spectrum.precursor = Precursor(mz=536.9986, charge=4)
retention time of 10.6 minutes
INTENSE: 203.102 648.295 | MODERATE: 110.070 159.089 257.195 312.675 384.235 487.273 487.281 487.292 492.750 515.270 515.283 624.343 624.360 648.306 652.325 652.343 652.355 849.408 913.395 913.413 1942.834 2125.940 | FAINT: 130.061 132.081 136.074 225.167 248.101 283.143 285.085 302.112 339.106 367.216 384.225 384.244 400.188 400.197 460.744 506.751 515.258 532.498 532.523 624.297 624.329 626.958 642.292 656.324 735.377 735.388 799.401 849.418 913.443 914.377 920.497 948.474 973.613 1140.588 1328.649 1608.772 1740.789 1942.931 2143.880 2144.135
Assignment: RLNMHM(ox)NVQNGKWDSDPS
Certainty: firm, 98%
Modifications: oxidation on M6; Chemical formula: C88H137N29O30S2; Calculated monoisotopic mass: 2143.9528 Da; Mass error: +5.8 ppm; Explained intensity: 46%; Backbone bonds with an ion: 9 of 17; From protein: Amyloid-beta precursor protein (APP, P05067); Location: 40-57; Protein's organism: Homo sapiens; Observed mass: 2143.965 Da; Residues whose order the peaks leave open: R1-N3, Q9-G11, K12-D14, S15-D16, P17-S18
Fragment annotation: 203.102 is y2, 648.295 is b16+++, 652.343 is b5, 110.070 is imm. H, 515.270 is b4, 1942.834 is b16, 913.413 is b7, 159.089 is imm. W, 624.343 is a5, 487.281 is a4, 384.235 is b3, 735.377 is b6-CH4SO, 506.751 is b8++, 532.498 is parent-H2O++++, 400.188 is b6++, 948.474 is b8-CH4SO, 1608.772 is b13-NH3, 656.324 is b11++, 799.401 is b6, 1740.789 is b14, 849.418 is b7-CH4SO, 367.216 is b3-NH3

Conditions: Organism: Homo sapiens. Conditions of this sample: run type: fraction series; strain: IHW09013; material: HLA-homozygous B lymphoblastoid cells; medium: RPMI with 15% fetal bovine serum and sodium pyruvate; extract: HLA-DQ-bound peptides (SPVL3 antibody affinity eluate); fraction: RP-HPLC fraction 19. The spectra come from peptides that were not subjected to protease digestion. The data come from TripleTOF 5600.